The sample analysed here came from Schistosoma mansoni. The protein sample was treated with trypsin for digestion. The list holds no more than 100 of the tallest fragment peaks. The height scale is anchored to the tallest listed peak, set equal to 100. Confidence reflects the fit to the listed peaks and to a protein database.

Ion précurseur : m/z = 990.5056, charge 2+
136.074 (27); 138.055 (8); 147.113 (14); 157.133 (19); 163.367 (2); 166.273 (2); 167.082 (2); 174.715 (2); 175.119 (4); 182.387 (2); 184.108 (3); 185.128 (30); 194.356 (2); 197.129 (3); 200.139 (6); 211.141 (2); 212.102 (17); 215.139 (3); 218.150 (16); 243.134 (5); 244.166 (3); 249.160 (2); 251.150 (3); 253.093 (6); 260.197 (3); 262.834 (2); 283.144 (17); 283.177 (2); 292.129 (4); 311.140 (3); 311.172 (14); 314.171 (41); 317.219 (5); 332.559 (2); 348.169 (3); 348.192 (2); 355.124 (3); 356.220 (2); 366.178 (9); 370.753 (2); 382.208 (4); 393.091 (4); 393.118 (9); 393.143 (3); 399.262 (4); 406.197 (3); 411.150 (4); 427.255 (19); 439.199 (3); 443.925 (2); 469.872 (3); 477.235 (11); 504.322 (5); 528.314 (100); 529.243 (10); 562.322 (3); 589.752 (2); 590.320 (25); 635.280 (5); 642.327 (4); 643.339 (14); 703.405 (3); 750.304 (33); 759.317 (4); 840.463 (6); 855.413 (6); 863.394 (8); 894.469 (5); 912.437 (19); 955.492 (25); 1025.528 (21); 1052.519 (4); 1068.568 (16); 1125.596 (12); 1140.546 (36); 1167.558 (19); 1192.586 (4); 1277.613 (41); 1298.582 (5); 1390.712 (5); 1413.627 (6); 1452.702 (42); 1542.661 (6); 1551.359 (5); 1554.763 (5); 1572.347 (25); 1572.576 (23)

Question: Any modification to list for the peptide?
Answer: Negative.

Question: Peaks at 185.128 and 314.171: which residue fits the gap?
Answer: A gap of 129.043 fits glutamate (E), residue mass 129.043.

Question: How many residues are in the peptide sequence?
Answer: It has 18 residues.

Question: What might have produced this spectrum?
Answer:
1) ALEIYIHDLGPDDPNVAK (secure)

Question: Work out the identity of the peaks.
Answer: y_1 = 147.113 | y_2 = 218.150 | y_3 = 317.219 | y_5 = 528.314 | y_6 = 643.339 | y_8 = 855.413 | y_9 = 912.437 | y_10 = 1025.528 | y_11 = 1140.546 | y_12 = 1277.613 | b_2 = 185.128 | b_3 = 314.171 | b_4 = 427.255 | b_5 = 590.320 | b_6 = 703.405 | b_7 = 840.463 | b_8 = 955.492 | b_9 = 1068.568 | b_10 = 1125.596 | b_13 = 1452.702 | y_2-H2O = 200.139 | a_2 = 157.133 | a_4 = 399.262 | a_5 = 562.322 | internal PN-CO = 184.108 | internal PN = 212.102 | internal LE-CO = 215.139 | internal LE = 243.134 | internal IH = 251.150 | internal HD = 253.093 | internal PNV = 311.172 | internal LEI = 356.220 | internal IHD = 366.178 | internal PNVA = 382.208 | internal EIY = 406.197 | internal YIHD = 529.243 | Y immonium = 136.074

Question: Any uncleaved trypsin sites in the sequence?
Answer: None.

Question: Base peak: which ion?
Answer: m/z 528.314 = y_5; the last 5 residues (PNVAK), charge 1+.

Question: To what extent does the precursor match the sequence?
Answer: The mass error is -1.7 ppm, as the calculated m/z is 990.5073.